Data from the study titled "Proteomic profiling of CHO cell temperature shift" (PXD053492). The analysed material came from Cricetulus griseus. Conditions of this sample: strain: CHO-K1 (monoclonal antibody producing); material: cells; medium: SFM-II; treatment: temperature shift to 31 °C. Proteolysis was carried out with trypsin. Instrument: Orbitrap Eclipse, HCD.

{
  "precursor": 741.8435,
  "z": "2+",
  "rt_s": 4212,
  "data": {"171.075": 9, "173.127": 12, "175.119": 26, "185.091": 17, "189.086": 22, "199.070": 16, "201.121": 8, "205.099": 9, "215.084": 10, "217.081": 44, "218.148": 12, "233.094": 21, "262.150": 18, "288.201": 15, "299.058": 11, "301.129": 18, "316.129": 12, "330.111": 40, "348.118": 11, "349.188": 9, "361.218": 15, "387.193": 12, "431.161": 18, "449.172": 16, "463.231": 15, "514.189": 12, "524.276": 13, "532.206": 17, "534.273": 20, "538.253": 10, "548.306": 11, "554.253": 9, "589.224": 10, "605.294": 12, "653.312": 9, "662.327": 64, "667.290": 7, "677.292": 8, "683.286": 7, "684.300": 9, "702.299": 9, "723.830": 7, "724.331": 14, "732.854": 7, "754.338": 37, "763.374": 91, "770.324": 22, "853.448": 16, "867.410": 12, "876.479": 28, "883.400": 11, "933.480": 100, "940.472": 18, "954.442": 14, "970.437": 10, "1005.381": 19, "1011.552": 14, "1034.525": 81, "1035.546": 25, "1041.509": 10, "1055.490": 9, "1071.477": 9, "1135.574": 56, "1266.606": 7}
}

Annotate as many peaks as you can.
218.148 (y2), 349.188 (y3), 463.231 (y4), 534.273 (y5), 662.327 (y7), 763.374 (y8), 933.480 (y10), 1034.525 (y11), 1135.574 (y12), 1266.606 (y13), 217.081 (b2), 348.118 (b3), 449.172 (b4), 201.121 (y2-NH3), 199.070 (b2-H2O), 330.111 (b3-H2O), 431.161 (b4-H2O), 532.206 (b5-H2O), 589.224 (b6-H2O), 189.086 (a2), 205.099 (int. TM-CO), 215.084 (int. TM-H2O), 233.094 (int. TM)

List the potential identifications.
DTMTTGLTGAANMAK
Conf.: confident, 99%

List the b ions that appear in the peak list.
b2, b3 and b4.

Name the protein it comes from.
Perilipin-4 (Plin4, A0A3L7HKZ8), residues 232 to 246.